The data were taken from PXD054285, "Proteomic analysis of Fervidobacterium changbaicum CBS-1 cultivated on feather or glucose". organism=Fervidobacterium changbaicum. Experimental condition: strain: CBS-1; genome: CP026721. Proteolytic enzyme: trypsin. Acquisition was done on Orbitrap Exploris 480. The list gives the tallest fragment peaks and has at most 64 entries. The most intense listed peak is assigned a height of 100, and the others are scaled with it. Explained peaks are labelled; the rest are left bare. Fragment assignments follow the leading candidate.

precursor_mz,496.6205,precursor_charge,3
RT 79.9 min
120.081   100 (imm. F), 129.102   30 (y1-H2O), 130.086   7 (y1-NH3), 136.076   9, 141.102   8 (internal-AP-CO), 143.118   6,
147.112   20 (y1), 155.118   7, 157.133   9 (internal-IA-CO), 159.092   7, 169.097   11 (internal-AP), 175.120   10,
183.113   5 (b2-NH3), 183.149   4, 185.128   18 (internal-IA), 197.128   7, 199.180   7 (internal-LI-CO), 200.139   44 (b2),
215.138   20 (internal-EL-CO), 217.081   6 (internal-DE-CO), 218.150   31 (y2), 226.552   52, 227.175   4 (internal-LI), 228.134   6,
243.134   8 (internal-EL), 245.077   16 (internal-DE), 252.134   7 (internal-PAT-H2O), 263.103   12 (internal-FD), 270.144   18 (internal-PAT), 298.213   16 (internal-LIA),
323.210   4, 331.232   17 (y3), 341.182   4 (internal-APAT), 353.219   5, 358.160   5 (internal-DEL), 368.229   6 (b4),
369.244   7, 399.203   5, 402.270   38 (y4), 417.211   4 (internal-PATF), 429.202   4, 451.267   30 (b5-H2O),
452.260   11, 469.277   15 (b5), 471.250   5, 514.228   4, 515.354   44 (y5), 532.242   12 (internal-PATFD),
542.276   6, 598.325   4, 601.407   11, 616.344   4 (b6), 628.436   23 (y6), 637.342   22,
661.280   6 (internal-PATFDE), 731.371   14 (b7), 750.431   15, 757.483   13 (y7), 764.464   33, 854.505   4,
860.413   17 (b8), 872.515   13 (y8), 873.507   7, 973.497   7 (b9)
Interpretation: KAPATFDELIALAK, very high
Elemental formula: C69H114N16O20
Precursor error: +0.1 ppm
Explained intensity: 73%
Backbone bonds with an ion: 11 of 13
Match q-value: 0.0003
Source protein: Maltose ABC transporter substrate-binding protein (CBS1_02385, A0ABX5QQG3)
Measured neutral mass: 1486.840 Da
Cleavage: one end was not made by the enzyme
Residues whose order the peaks leave open: K1-A2, P3-A4